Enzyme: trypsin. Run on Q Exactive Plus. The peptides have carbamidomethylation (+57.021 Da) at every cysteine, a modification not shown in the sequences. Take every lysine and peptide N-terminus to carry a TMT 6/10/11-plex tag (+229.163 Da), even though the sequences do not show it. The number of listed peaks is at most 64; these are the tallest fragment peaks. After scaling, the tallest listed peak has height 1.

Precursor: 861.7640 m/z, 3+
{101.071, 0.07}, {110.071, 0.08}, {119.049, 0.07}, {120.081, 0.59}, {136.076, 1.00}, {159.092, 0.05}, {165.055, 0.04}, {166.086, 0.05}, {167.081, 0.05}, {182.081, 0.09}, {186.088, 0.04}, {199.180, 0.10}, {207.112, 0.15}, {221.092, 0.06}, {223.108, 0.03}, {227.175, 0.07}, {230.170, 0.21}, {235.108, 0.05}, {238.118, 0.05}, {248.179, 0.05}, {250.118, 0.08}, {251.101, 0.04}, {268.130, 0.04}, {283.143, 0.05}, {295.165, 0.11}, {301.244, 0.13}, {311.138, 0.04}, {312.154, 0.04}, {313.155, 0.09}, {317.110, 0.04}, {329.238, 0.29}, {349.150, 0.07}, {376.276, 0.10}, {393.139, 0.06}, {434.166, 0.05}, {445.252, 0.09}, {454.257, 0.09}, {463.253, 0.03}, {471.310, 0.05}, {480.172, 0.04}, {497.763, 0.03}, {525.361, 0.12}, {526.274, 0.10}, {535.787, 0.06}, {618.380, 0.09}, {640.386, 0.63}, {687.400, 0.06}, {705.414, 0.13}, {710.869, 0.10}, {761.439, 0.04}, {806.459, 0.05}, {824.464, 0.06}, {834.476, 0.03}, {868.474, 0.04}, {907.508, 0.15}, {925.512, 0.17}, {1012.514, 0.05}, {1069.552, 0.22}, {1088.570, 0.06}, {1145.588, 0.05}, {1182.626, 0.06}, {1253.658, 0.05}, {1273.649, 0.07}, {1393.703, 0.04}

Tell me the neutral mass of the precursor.
2582.270 Da, obtained as 3 × (m/z − 1.00728).

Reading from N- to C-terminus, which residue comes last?
Residue: tyrosine (Y).

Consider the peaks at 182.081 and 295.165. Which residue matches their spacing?
Here the gap is 113.084, a match for leucine or isoleucine (L/I) with its residue mass of 113.084.

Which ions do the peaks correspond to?
mz,ion
136.076,immonium Y
640.386,b4
120.081,immonium F
329.238,b1
230.170,cleaved tag
925.512,b7
907.508,b7-H2O
301.244,a1
525.361,b3
295.165,y2
199.180,internal-II-CO
182.081,y1
101.071,immonium Q
227.175,internal-II
349.150,internal-YGQ
1273.649,b10
221.092,internal-YG
824.464,b6
393.139,internal-YGGD
1088.570,b8
806.459,b6-H2O
1145.588,b9
283.143,internal-FY-CO
312.154,internal-PVD
186.088,internal-GQ
251.101,internal-SY
311.138,internal-FY
317.110,internal-GGDS
223.108,internal-SY-CO

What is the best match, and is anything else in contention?
- VPVDPSTYGQFYGGDSYIILY [very high]